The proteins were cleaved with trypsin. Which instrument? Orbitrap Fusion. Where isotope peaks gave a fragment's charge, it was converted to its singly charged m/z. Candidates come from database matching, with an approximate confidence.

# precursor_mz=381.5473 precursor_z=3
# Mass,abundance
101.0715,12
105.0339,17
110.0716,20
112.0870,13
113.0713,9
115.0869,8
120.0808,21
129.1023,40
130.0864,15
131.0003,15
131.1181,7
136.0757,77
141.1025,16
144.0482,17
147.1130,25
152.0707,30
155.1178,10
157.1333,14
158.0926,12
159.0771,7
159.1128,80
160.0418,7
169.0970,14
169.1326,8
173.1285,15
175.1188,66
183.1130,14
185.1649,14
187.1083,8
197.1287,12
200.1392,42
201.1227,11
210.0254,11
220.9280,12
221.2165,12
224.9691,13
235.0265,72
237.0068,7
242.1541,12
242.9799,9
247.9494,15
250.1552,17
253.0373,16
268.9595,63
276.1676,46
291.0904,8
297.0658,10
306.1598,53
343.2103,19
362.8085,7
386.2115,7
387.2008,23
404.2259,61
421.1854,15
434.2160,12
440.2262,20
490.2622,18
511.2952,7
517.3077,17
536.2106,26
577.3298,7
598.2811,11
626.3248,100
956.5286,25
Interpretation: SVRPADLQTR
Chance of being right: 0.99
Alternatives: none close
PTMs: none | Share of listed intensity explained: 38% | Precursor neutral mass: 1141.620 Da | Residues the ladder does not order: S1-V2, P4-A5
Peaks accounted for: imm(Q) at 101.07, imm(R-NH3) at 112.09, y1-NH3 at 158.09, a2 at 159.11, b2-H2O at 169.10, y1 at 175.12, b2 at 187.11, y4-H2O(2+) at 250.16, y2 at 276.17, b3 at 343.21, y3-H2O at 386.21, y3-NH3 at 387.20, y3 at 404.23, int RPAD at 440.23, b5 at 511.30, y4 at 517.31, b6 at 626.32, y8 at 956.53